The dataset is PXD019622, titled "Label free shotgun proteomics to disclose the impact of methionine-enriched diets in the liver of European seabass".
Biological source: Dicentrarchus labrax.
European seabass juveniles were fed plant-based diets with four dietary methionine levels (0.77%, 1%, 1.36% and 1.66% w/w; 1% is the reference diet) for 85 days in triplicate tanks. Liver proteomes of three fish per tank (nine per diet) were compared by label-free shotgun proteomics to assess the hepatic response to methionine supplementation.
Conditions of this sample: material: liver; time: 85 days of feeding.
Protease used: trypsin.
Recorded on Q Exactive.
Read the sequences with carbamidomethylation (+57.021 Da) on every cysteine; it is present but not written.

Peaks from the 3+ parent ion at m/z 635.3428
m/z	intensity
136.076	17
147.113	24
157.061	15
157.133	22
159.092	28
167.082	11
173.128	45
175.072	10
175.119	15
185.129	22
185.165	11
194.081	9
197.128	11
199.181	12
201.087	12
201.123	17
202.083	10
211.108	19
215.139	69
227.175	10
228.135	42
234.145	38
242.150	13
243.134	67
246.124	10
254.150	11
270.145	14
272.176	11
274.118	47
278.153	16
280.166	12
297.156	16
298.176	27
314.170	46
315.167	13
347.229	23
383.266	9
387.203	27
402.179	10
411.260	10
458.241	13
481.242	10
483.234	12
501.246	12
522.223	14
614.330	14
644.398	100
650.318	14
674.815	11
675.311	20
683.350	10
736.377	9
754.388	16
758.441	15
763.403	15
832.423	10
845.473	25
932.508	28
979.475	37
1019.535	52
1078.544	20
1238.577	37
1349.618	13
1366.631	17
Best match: VQSWIASISSSNPSLISK
Confidence: 99%
Explained intensity: 42%
Identified fragments: 147.113 -> y1 | 159.092 -> immonium W | 211.108 -> b2-NH3 | 228.135 -> b2 | 234.145 -> y2 | 280.166 -> PSL-H2O internal | 297.156 -> b3-H2O | 298.176 -> PSL internal | 315.167 -> b3 | 347.229 -> y3 | 387.203 -> SWI internal | 402.179 -> QSW internal | 411.260 -> PSLI internal | 458.241 -> y9-NH3 2+ | 483.234 -> b4-H2O | 501.246 -> b4 | 614.330 -> b5 | 644.398 -> y6 | 754.388 -> b7-H2O | 758.441 -> y7 | 845.473 -> y8 | 932.508 -> y9 | 1019.535 -> y10
Further peaks fit a co-eluting peptide: LEALIQCVSELKDEMK, charge 3, m/z 635.99; its peaks: 243.134 -> b2 | 278.153 -> y2 | 314.170 -> b3 | 522.223 -> y4 | 650.318 -> y5 | 763.403 -> y6 | 979.475 -> y8 | 1078.544 -> y9 | 1238.577 -> y10 | 1366.631 -> y11